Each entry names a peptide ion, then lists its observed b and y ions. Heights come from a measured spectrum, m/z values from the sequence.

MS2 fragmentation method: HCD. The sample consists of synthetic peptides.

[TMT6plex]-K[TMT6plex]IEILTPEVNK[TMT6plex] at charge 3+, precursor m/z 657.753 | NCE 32
294.218(0.02) "b1 2+";350.760(0.03) "b2 2+";376.276(0.07) "y1";408.245(0.41) "y5 2+";415.281(0.32) "b3 2+";458.769(0.10) "y6 2+"
471.823(0.31) "b4 2+";490.319(0.19) "y2";528.365(0.63) "b5 2+";578.889(1.00) "b6 2+";587.428(0.02) "b1";589.387(0.20) "y3"
627.415(0.01) "b7 2+";691.937(0.13) "b8 2+";718.430(0.09) "y4";741.471(0.05) "b9 2+";798.492(0.02) "b10 2+";815.482(0.71) "y5"
829.555(0.04) "b3";916.530(0.15) "y6";942.639(0.05) "b4";1029.614(0.05) "y7";1055.723(0.08) "b5";1142.698(0.02) "y8"
1156.771(0.12) "b6"

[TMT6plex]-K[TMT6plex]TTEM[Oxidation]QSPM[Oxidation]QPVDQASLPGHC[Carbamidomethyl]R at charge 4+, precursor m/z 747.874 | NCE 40
175.119(0.19) "y1";236.608(0.03) "y3 2+";265.119(0.03) "y4 2+";313.645(0.17) "y5 2+";335.150(0.10) "y2";395.265(0.04) "b3 2+"
459.787(0.23) "b4 2+";472.209(0.07) "y3";529.230(0.16) "y4";533.304(0.27) "b5 2+";587.428(0.05) "b1";597.334(0.42) "b6 2+"
626.283(0.93) "y5";640.850(1.00) "b7 2+";689.376(0.08) "b8 2+";762.894(0.31) "b9 2+";826.399(0.48) "y7";826.923(0.17) "b10 2+"
897.436(0.32) "y8";918.566(0.11) "b4";1025.495(0.27) "y9";1140.521(0.39) "y10";1193.660(0.06) "b6";1239.590(0.09) "y11"
1280.692(0.12) "b7";1336.643(0.18) "y12"

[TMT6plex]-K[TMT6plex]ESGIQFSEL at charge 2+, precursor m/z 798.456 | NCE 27
261.145(0.02) "y2";348.177(0.03) "y3";487.308(0.08) "b5 2+";495.245(0.03) "y4";551.337(0.41) "b6 2+";587.428(0.03) "b1"
623.304(0.04) "y5";624.871(0.52) "b7 2+";668.387(0.42) "b8 2+";716.471(0.04) "b2";732.909(1.00) "b9 2+";803.503(0.02) "b3"
860.524(0.02) "b4";880.441(0.01) "y8";973.608(0.10) "b5";1101.667(0.08) "b6";1248.735(0.03) "b7";1335.767(0.02) "b8"

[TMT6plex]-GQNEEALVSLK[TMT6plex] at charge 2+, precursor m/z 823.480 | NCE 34
287.192(0.22) "b1";376.276(1.00) "y1";415.250(0.31) "b2";489.360(0.34) "y2";529.293(0.21) "b3";576.392(0.99) "y3"
658.336(0.32) "b4";675.460(0.39) "y4";787.378(0.49) "b5";788.544(0.25) "y5";858.415(0.49) "b6";859.581(0.28) "y6"
971.500(0.46) "b7";988.624(0.16) "y7";1070.568(0.42) "b8";1117.667(0.07) "y8";1157.600(0.14) "b9";1231.710(0.06) "y9"
1270.684(0.06) "b10";1359.768(0.02) "y10"

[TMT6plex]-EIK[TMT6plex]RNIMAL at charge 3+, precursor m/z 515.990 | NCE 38
132.102(0.96) "y1";203.139(0.77) "y2";359.213(0.35) "b1";415.281(0.77) "b3 2+";472.297(1.00) "b2";594.378(0.69) "y8 2+"
606.895(0.42) "b6 2+";672.415(0.54) "b7 2+";707.934(0.27) "b8 2+"

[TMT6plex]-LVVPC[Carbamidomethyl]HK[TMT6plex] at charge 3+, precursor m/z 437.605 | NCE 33
257.171(0.36) "y2 2+";337.186(0.13) "y3 2+";343.254(0.17) "b1";376.276(0.74) "y1";385.713(0.32) "y4 2+";435.247(0.03) "y5 2+"
442.323(0.78) "b2";513.335(0.55) "y2";541.391(1.00) "b3";673.365(0.16) "y3";770.418(0.14) "y4";798.474(0.12) "b5"

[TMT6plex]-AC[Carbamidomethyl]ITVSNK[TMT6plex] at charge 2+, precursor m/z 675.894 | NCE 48
301.207(0.76) "b1";376.276(0.30) "y1";461.238(1.00) "b2";490.319(0.18) "y2";574.322(0.39) "b3";577.351(0.30) "y3"
675.370(0.40) "b4";774.438(0.07) "b5";777.467(0.08) "y5"